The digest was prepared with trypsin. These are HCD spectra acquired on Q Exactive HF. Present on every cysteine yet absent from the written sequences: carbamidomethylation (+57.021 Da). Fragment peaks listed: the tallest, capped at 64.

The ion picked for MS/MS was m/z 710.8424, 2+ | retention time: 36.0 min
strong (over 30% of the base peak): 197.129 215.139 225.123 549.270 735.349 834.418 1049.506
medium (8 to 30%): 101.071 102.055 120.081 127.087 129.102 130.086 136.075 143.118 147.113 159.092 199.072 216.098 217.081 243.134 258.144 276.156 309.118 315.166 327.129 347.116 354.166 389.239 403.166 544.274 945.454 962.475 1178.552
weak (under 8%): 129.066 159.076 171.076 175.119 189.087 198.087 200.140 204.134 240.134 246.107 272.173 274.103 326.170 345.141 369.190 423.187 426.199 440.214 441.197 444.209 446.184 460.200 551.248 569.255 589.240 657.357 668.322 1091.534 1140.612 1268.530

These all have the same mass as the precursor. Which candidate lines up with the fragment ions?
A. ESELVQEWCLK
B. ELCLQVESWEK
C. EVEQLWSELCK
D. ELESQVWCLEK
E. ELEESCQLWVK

Chosen: D (ELESQVWCLEK). Matched b and y ions: 4 for A, 6 for B, 2 for C, 10 for D and 4 for E.

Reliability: firm
Explained peaks:
215.139 → a2
735.349 → y5
549.270 → y4
834.418 → y6
225.123 → b2-H2O
1049.506 → y8
243.134 → b2
102.055 → a1
147.113 → y1
129.102 → y1-H2O
389.239 → y3
354.166 → b3-H2O
216.098 → int(SQ)
1178.552 → y9
327.129 → int(ESQ-H2O)
217.081 → int(ES)
258.144 → y2-H2O
199.072 → int(ES-H2O)
276.156 → y2
159.092 → immonium W
130.086 → y1-NH3
347.116 → int(WC)
945.454 → y7-NH3
962.475 → y7
403.166 → int(CLE)
101.071 → immonium Q
315.166 → int(SQV)
446.184 → int(VWC)
589.240 → int(WCLE)
441.197 → b4-H2O
189.087 → int(ES-CO)
569.255 → b5-H2O
460.200 → int(WCL)
198.087 → int(SQ-H2O)
345.141 → int(ESQ)
444.209 → int(ESQV)
668.322 → b6-H2O